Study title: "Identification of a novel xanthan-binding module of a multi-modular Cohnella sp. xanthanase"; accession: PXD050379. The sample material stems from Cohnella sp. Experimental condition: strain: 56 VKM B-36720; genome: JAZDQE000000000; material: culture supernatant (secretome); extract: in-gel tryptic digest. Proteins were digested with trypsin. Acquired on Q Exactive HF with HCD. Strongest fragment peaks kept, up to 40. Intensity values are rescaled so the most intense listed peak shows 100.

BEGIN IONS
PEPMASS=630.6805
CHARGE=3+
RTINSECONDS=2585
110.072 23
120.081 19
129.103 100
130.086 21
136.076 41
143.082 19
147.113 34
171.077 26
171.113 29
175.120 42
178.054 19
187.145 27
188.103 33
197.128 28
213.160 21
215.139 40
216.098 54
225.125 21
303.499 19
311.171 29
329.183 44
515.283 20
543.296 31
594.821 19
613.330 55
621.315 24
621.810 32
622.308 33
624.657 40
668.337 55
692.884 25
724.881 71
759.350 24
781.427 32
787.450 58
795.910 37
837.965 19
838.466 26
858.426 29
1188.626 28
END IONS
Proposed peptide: NTLIIM(+15.99)TSNVGADQIKR (0.90)
Elemental formula: C79H140N24O27S; Mass error: +8.3 ppm; Share of listed intensity explained: 40%; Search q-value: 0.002; Precursor neutral mass: 1889.020 Da; Residues the ladder does not order: N1-T2, T7-V10, G11-K16
Peak assignments: y1 (175.120); a2 (188.103); b2 (216.098); b3-H2O (311.171); b3 (329.183); y11++ (594.821); y12++ (668.337); y13-CH4SO++ (692.884); y13++ (724.881); y14++ (781.427); y7 (787.450); y15++ (837.965); y15++ iso1 (838.466); y11 (1188.626)